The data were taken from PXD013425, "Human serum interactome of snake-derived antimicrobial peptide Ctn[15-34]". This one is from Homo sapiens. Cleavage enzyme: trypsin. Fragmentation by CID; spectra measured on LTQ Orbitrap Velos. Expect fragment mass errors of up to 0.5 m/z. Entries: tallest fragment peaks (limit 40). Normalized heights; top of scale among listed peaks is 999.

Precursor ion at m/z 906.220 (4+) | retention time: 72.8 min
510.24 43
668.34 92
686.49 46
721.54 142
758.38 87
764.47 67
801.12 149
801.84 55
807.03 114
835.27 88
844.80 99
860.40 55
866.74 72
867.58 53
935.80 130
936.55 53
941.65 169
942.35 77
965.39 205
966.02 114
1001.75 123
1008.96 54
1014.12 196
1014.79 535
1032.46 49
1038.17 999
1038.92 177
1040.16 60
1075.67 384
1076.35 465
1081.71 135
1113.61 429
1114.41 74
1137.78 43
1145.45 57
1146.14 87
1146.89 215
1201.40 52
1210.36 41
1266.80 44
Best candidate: ALVLIAFAQYLQQC[Carbamidomethyl]PFEDHVKLVN[Deamidated]EVTEFAK
Probability correct: 0.25
Alternative assignments: ALVLIAFAQYLQQ[Deamidated]C[Carbamidomethyl]PFEDHVKLVNEVTEFAK [0.20]; ALVLIAFAQYLQ[Deamidated]QC[Carbamidomethyl]PFEDHVKLVNEVTEFAK [0.20]; ALVLIAFAQ[Deamidated]YLQQC[Carbamidomethyl]PFEDHVKLVNEVTEFAK [0.10]
Neutral mass: 3620.851 Da
Peak annotations, taking the likeliest candidate:
mz,ion
510.24,b5
668.34,y17 3+
758.38,y13 2+ or y19-H2O 3+
764.47,y19 3+
844.80,y21 3+
1014.79,y25 3+
1038.17,y26 3+
1076.35,y27 3+
1113.61,y28 3+
1146.14,y19 2+
1146.89,y29 3+
1210.36,y20 2+
1266.80,y21 2+